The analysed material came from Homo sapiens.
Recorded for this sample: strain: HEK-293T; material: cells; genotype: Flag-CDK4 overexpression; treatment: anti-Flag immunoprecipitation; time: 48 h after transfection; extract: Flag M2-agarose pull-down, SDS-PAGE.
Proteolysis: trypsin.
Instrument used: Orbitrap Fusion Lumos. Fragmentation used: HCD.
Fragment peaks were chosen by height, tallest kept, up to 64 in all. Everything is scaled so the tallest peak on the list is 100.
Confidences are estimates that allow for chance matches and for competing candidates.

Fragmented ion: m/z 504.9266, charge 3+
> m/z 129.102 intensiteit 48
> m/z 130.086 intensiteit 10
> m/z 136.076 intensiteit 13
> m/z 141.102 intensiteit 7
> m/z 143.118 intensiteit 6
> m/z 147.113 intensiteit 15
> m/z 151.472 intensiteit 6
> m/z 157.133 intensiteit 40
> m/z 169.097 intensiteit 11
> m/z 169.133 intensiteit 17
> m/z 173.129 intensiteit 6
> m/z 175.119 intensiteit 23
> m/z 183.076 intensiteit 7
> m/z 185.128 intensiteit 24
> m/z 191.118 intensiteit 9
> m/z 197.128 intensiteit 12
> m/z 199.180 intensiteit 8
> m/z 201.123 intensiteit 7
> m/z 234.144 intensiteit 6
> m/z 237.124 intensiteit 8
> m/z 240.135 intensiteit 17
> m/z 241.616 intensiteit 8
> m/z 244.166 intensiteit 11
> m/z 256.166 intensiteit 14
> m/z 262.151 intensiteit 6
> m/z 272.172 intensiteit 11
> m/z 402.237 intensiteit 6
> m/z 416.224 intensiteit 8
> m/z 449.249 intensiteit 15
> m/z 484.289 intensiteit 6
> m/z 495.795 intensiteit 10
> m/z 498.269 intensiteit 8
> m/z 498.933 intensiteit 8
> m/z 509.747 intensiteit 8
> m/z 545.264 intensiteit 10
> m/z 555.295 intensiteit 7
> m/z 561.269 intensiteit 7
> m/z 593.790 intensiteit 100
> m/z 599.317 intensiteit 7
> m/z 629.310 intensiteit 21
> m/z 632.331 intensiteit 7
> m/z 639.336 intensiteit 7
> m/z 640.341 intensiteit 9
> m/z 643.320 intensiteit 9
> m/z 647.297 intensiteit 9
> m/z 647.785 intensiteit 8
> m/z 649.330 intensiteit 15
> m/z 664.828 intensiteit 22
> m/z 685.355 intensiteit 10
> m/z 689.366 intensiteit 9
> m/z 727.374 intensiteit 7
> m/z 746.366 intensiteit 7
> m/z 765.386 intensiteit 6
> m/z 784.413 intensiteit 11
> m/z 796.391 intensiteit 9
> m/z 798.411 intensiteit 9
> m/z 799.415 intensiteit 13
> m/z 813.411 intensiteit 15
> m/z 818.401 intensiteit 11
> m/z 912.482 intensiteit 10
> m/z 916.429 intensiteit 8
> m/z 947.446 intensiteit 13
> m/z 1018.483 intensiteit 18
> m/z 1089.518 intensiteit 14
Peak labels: y(1) (175.119), y(4) (561.269), y(5) (689.366), y(6) (818.401), y(7) (947.446), y(8) (1018.483), y(8)(2+) (509.747), y(9) (1089.518), y(9)(2+) (545.264), y(10)(2+) (593.790), y(11)(2+) (629.310), y(12)(2+) (664.828), b(2) (185.128), b(3) (256.166), a(2) (157.133), internal-AP-28 (141.102), internal-AP (169.097), internal-AAP (240.135)
Best match: ALAAPAAEEKEE(+57.02)AR
Assignment confidence: 35%
Runners-up: ALAAPAAEEKE(+57.02)EAR, 35%; anything else, 30%
Observed mass: 1511.758 Da